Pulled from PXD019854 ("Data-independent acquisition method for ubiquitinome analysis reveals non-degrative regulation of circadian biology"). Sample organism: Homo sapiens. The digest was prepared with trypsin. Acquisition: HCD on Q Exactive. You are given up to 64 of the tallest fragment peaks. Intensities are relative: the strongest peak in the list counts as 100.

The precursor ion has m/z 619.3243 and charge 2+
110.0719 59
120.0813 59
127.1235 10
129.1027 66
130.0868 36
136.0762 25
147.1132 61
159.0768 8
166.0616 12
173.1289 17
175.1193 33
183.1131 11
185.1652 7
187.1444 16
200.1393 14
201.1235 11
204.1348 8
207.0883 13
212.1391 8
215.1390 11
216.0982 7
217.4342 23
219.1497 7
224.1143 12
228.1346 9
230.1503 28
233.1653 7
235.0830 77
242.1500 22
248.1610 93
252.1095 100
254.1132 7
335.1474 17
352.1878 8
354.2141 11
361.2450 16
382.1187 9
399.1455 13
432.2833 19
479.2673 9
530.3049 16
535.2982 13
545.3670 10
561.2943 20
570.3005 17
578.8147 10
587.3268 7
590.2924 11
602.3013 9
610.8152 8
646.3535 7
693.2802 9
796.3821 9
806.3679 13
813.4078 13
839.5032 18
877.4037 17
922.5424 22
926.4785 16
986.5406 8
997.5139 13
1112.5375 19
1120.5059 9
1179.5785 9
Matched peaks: 147.1132 y1+ +K; 248.1610 y2+ +T; 361.2450 y3+ +I; 432.2833 y4+ +A; 545.3670 y5+ +I; 839.5032 y7+ +FF; 986.5406 y8+ +M(ox); 252.1095 b2+ +NH; 399.1455 b3+ +M(ox); 693.2802 b5+ +FF; 806.3679 b6+ +I; 877.4037 b7+ +A; 129.1027 y1-H2O+; 130.0868 y1-NH3+; 230.1503 y2-H2O+; 922.5424 y8-CH4SO+; 235.0830 b2-NH3+; 335.1474 b3-CH4SO+; 382.1187 b3-NH3+; 813.4078 b7-CH4SO+; 224.1143 a2+; 587.3268 precursor-CH4SO++; 610.8152 precursor-NH3++; 187.1444 internal IT-CO; 215.1390 internal IT; 479.2673 internal FFIA; 110.0719 H immonium; 120.0813 F immonium
Sequences that fit:
* NHM(ox)FFIAITK [99%]
Modifications: oxidation on M3
Formula: C58H88N14O14S
Calculated mass: 1236.6325 Da
Error: +1.2 ppm
Matched intensity: 64%
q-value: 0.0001
Measured neutral mass: 1236.634 Da
Stretches of unproven order: N1-H2